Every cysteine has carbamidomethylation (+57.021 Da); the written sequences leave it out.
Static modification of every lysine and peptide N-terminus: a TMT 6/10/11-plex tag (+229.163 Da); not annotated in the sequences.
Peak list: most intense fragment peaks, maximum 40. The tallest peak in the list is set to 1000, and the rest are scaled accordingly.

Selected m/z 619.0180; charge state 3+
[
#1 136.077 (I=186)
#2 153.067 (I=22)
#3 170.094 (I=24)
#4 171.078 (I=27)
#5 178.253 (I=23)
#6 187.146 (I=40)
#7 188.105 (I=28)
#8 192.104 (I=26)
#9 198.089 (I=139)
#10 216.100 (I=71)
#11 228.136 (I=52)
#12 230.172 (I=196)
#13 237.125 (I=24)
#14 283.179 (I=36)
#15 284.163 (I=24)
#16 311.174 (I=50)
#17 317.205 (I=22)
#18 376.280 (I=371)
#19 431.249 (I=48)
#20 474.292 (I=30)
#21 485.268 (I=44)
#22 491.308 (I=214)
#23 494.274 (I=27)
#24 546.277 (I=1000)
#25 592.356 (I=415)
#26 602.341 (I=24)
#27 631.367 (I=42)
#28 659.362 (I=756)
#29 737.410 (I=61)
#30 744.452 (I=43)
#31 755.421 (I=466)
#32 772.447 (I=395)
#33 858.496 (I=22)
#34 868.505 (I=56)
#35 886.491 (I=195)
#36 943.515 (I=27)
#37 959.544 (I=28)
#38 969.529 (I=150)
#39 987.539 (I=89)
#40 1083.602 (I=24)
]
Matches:
1) SNDIINTLYTDK (almost certain, 99%)
Modified residues: only the fixed ones | Molecular formula: C76[13C]8H137N17[15N]2O27 | Precursor error: +9.8 ppm | Matched intensity: 92% | Bond coverage: 11 of 11 | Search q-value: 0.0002 | Stretches of unproven order: none
Assignments: imm Y 136.077, internal-NT-CO 188.105, internal-NT-H2O 198.089, internal-NT 216.100, internal-IN 228.136, cleaved tag 230.172, b1 317.205, y1 376.280, b2 431.249, y2 491.308, b3 546.277, y3 592.356, a4 631.367, b4 659.362, y4-H2O 737.410, a5 744.452, y4 755.421, b5 772.447, a6 858.496, y5 868.505, b6 886.491, a7 959.544, b7-H2O 969.529, b7 987.539, y7 1083.602

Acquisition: The biological material was derived from Desulfitobacterium hafniense DCB-2. Experimental condition: strain: DCB-2; material: cells; extract: OFF-Gel peptide fraction; fraction: 01. Digestion enzyme: trypsin. Mass spectrometer Orbitrap Fusion Lumos, fragmentation HCD.